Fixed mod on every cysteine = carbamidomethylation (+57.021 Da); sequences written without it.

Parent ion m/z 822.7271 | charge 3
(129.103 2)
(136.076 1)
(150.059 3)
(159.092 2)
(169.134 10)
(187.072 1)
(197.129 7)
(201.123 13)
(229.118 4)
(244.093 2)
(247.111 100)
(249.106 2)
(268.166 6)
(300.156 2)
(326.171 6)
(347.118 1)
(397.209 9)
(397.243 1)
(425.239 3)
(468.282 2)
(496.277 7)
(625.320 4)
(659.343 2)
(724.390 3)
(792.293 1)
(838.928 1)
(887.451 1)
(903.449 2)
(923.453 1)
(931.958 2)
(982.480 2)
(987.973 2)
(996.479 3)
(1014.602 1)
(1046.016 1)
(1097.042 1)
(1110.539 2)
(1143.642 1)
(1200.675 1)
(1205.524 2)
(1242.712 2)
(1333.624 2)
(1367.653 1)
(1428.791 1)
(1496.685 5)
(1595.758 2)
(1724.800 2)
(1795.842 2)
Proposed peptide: DLPVAEVYKKVWCTTNEGEPM - secure, 99%
Molecular formula: C109H168N26O35S2
Monoisotopic mass: 2465.1607 Da
Cleavages seen: 13 of 20
Measured neutral mass: 2465.159 Da
Specificity: one end was not made by the enzyme
Annotated peaks: 136.076 is Imm-Y, 150.059 is y1, 159.092 is Imm-W, 169.134 is PV-CO internal, 187.072 is EG internal, 197.129 is PV internal, 201.123 is a2, 229.118 is b2, 244.093 is NE internal, 247.111 is y2, 268.166 is PVA internal, 300.156 is VAE internal, 326.171 is b3, 347.118 is WC internal, 397.209 is PVAE internal, 397.243 is a4, 425.239 is b4, 468.282 is a5, 496.277 is b5, 625.320 is b6, 659.343 is PVAEVY internal, 724.390 is b7, 887.451 is b8, 1046.016 is b18++, 1110.539 is b19++, 1143.642 is b10, 1242.712 is b11, 1428.791 is b12

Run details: Protease for the digest: Asp-N. Setup: Orbitrap Exploris 480, HCD.